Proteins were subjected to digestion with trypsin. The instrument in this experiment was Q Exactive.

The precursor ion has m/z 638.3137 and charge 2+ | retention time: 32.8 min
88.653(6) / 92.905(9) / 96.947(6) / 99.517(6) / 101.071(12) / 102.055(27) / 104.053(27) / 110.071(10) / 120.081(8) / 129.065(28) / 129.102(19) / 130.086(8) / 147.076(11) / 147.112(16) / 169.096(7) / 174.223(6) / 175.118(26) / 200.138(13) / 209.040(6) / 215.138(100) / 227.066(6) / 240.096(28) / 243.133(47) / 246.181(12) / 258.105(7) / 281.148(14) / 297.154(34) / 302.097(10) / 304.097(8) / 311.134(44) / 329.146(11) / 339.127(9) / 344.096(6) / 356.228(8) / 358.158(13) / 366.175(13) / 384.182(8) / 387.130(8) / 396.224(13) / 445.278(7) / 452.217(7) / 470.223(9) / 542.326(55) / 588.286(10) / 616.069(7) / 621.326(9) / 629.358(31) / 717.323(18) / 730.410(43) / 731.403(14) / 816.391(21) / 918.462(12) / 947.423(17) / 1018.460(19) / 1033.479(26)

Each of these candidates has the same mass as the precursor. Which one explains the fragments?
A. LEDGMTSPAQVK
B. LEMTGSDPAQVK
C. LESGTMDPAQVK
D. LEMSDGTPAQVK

The answer is A.

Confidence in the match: 99%
Fragment ions:
147.11	y(1)
246.18	y(2)
445.28	y(4)
542.33	y(5)
629.36	y(6)
730.41	y(7)
918.46	y(9)
1033.48	y(10)
243.13	b(2)
358.16	b(3)
129.10	y(1)-H2O
130.09	y(1)-NH3
356.23	y(3)-H2O
215.14	a(2)
169.10	int. PA
297.15	int. PAQ
302.10	int. EDG
304.10	int. DGM
396.22	int. PAQV
101.07	imm(Q)
102.06	imm(E)
104.05	imm(M)
Looks chimeric with: EQAMVEEFHR (2+, m/z 638.29): y(1) 175.12, b(2) 258.11, b(3) 329.15, y(4) 588.29, y(5) 717.32, y(6) 816.39